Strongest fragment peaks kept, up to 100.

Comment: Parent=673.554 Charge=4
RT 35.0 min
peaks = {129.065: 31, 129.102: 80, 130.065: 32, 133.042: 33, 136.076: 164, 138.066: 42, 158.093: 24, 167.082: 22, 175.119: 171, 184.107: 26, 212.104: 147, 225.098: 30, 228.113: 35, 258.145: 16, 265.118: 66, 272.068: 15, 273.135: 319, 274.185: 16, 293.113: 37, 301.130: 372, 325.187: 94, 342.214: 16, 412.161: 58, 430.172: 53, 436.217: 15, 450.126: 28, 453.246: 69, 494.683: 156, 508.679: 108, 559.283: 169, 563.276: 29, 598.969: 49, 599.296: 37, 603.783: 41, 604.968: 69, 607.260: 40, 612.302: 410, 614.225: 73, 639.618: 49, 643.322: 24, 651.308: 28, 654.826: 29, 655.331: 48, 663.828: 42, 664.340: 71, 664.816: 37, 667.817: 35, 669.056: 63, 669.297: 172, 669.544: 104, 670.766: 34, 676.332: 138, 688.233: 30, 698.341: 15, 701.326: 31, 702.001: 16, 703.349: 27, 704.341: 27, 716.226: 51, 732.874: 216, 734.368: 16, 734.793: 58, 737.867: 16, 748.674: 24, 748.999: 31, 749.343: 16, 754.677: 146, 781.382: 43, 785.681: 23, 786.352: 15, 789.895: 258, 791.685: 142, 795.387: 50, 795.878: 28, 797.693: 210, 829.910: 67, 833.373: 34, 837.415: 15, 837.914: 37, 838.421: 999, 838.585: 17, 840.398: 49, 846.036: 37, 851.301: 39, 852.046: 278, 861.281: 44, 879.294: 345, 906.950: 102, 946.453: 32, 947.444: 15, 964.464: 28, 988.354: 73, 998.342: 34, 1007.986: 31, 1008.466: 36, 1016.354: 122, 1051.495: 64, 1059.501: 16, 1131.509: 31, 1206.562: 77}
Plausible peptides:
* HYEC[+57.0215]SSDHPNLQPYLSRC[+57.0215]NSAR	0.99
Theoretical neutral mass: 2690.1714 Da
Explained intensity: 78%
Bond coverage: 14 of 21
Protein: Gamma-crystallin D (CRYGD, P07320)
Protein positions: 16-37
Taxon: Homo sapiens
Observed mass: 2690.187 Da
What each peak is: 133.042 immonium C(cam), 136.076 immonium Y, 158.093 y1-NH3, 175.119 y1, 184.107 int PN-CO, 212.104 int PN, 265.118 int YE-CO, 273.135 a2, 293.113 int YE, 301.130 b2, 325.187 int PNL, 412.161 b3-H2O, 430.172 b3, 450.126 int C[+57.0215]SSD, 453.246 int PNLQ, 508.679 b8++, 559.283 y14+++, 603.783 y10-NH3++, 604.968 y15+++, 607.260 y5, 612.302 y10++, 614.225 b10++, 667.817 y11-NH3++, 669.297 precursor-NH3++++, 669.544 precursor-NH3++++ M+1, 670.766 b11++, 676.332 y11++, 701.326 y18+++, 732.874 y12++, 734.793 b12++, 754.677 y19+++, 781.382 y13-NH3++, 789.895 y13++, 797.693 y20+++, 829.910 y14-NH3++, 833.373 y7-NH3, 838.421 y14++, 851.301 a7, 852.046 y21+++, 861.281 b7-H2O, 879.294 b7, 906.950 y15++, 946.453 y8-NH3, 964.464 y16++, 988.354 a8, 998.342 b8-H2O, 1007.986 y17++, 1016.354 b8, 1051.495 y18++, 1131.509 y19++, 1206.562 y10-NH3

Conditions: Sample: Homo sapiens. The sample: material: lens fiber cells; extract: urea-insoluble fraction; lens region: outer nucleus. Protein cleavage by trypsin. Note that the data were acquired on Q Exactive with HCD fragmentation.